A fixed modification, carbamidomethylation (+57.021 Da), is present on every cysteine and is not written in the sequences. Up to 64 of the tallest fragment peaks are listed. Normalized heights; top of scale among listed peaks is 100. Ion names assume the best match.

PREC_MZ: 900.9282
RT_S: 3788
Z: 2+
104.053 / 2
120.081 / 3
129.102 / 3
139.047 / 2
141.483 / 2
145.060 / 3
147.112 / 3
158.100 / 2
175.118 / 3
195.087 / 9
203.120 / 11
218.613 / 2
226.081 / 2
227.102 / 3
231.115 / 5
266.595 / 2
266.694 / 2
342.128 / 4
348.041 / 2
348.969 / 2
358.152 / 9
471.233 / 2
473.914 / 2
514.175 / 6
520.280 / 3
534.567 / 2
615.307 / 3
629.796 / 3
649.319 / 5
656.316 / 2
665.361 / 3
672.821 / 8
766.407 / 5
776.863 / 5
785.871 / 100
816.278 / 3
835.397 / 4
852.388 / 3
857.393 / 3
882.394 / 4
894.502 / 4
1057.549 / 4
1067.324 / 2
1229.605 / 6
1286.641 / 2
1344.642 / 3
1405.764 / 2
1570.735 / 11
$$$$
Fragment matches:
mz,ion
175.118,y1
665.361,y5
766.407,y6
894.502,y7
1057.549,y8
1229.605,y10
615.307,y10 2+
1344.642,y11
672.821,y11 2+
1570.735,y13
785.871,y13 2+
835.397,y14 2+
231.115,b2
520.280,y8-H2O 2+
776.863,y13-H2O 2+
203.120,a2
227.102,PE internal
342.128,PED internal
514.175,PEDGD internal
104.053,immonium M
120.081,immonium F
Hits:
1) MVPEDGDYKTTFIER (very strong, 99%)
Modifications: none
Molecular formula: C79H121N19O27S
Calculated monoisotopic mass: 1799.8400 Da
Precursor mass error: +1.0 ppm
Bond coverage: 9 of 14
Precursor neutral mass: 1799.842 Da
Order not fixed by the main ion series: P3-E4, G6-D7, T11-E14

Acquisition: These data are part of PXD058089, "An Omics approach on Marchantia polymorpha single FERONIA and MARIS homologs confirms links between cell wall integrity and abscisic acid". Taxon: Marchantia polymorpha. The sample: run type: fraction series; material: thallus with rhizoids; pooled conditions: Tak-1, Tak-2, Mpfer-1, Mpmri-1; extract: strong cation exchange fractionation; fraction: SCX fraction 7. Proteins were digested with trypsin. The fragmentation method was HCD, and the measurements were made on Q Exactive Plus.